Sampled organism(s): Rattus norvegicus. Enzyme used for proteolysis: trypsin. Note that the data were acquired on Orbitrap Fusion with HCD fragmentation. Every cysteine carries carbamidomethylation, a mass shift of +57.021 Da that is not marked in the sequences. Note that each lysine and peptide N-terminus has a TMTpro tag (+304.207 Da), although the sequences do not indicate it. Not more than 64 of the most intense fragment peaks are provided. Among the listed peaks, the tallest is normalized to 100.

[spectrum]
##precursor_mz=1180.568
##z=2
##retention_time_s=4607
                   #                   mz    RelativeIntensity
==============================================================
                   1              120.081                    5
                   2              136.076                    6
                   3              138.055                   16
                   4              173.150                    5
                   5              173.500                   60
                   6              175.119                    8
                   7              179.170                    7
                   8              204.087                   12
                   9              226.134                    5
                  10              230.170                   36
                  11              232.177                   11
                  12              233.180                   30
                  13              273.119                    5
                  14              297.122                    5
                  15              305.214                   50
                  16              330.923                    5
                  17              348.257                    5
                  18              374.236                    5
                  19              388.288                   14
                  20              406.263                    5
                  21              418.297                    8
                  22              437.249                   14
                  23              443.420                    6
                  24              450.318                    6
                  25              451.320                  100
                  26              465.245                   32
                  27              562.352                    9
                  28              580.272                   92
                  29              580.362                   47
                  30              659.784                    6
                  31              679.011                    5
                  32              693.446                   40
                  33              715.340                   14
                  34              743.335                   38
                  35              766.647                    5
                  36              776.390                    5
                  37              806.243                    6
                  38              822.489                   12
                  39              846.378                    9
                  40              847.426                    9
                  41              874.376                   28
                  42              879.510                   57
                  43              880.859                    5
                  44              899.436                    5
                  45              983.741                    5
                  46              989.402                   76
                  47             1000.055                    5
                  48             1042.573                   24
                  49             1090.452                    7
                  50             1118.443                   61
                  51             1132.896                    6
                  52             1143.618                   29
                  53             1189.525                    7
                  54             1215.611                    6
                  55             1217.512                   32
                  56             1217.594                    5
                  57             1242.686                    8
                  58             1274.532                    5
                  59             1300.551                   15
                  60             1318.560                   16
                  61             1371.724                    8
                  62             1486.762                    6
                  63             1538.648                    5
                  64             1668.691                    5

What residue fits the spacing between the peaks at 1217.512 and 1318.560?
The step is 101.048; threonine (T) has residue mass 101.048 and matches it.

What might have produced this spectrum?
1. CDYMDEVTYGELEK (confidence 0.99)

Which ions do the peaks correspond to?
136.076 imm(Y), 305.214 cleaved tag, 437.249 a1, 451.320 y1, 465.245 b1, 562.352 y2-H2O, 580.272 b2, 580.362 y2, 693.446 y3, 715.340 a3, 743.335 b3, 822.489 y4, 846.378 a4, 874.376 b4, 879.510 y5, 989.402 b5, 1042.573 y6, 1090.452 a6, 1118.443 b6, 1143.618 y7, 1189.525 a7, 1217.512 b7, 1242.686 y8, 1300.551 b8-H2O, 1318.560 b8, 1371.724 y9, 1486.762 y10, 1538.648 b10

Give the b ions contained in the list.
b1, b2, b3, b4, b5, b6, b7, b8 and b10.

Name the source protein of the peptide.
Heterogeneous nuclear ribonucleoprotein U-like protein 2 (Hnrnpul2, A6HZV0), residues 613 to 626.

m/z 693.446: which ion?
The annotation at m/z 693.446 is y3, which stands for the last 3 residues (LEK), charge 1+.

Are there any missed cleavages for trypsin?
Zero.